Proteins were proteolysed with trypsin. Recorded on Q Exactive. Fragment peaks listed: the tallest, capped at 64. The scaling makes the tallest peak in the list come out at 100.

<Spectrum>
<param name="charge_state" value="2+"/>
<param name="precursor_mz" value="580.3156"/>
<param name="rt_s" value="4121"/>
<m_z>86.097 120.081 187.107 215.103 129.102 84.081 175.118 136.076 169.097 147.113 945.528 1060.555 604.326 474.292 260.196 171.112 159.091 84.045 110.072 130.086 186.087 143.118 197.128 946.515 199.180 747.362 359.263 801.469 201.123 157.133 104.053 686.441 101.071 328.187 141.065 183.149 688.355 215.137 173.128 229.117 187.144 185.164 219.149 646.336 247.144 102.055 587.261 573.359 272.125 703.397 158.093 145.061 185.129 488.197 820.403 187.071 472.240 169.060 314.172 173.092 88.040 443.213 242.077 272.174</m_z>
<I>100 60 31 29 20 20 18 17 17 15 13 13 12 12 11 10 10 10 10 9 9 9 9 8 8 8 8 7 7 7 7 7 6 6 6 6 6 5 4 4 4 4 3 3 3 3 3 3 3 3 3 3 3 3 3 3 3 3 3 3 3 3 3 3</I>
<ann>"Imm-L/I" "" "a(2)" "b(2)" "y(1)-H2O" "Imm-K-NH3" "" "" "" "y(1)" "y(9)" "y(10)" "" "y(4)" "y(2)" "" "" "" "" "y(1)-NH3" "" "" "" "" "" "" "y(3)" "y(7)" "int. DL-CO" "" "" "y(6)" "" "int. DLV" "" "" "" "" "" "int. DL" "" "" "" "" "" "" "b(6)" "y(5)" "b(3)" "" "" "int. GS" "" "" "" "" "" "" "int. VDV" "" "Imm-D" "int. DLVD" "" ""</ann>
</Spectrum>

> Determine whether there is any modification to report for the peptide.
No, nothing to report.

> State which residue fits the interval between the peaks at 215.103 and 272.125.
Measured gap 57.022 versus residue mass 57.021: a match to glycine (G).

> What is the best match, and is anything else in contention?
VDGSDLVDVLK
Reliability: 99%

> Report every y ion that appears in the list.
y1, y2, y3, y4, y5, y6, y7, y9 and y10.